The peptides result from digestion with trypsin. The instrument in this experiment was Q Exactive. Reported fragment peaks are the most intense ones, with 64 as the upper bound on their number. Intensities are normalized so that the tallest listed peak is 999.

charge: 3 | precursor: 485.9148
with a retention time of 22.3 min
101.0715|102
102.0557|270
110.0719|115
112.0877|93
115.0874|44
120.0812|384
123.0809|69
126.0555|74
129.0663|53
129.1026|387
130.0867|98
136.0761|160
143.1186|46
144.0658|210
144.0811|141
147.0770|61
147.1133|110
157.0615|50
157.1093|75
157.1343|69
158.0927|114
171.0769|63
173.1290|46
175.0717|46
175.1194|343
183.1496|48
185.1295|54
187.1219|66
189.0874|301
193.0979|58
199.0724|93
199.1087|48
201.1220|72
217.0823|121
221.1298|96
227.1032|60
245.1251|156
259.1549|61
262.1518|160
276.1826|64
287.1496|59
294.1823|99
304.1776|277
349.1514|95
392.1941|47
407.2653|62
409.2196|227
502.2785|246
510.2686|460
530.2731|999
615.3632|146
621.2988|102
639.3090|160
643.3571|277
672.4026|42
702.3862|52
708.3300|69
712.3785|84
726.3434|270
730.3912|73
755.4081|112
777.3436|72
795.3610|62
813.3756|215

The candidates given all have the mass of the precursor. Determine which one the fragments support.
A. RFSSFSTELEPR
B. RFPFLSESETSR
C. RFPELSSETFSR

RFPELSSETFSR, labeled C.

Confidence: confident
Annotation:
- b4, 530.27
- y4, 510.27
- immonium F, 120.08
- y1, 175.12
- int SE-CO, 189.09
- b2, 304.18
- b5, 643.36
- immonium E, 102.06
- y6, 726.34
- a4, 502.28
- y3, 409.22
- y7, 813.38
- y2, 262.15
- y5, 639.31
- y2-NH3, 245.13
- a5, 615.36
- b2-NH3^2, 144.08
- int SE, 217.08
- y1-NH3, 158.09
- y5-H2O, 621.30
- int SE-H2O, 199.07
- immonium R-NH3, 112.09
- b6-H2O, 712.38
- y1-H2O, 157.11
- b6, 730.39
- b3^2, 201.12
- y6-H2O, 708.33
- a2, 276.18
- y7-H2O, 795.36
- int SS-CO, 147.08
- int PE, 227.10
- b2-NH3, 287.15
- int SS-H2O, 157.06
- int PE-CO, 199.11
- y3-NH3, 392.19
- int SS, 175.07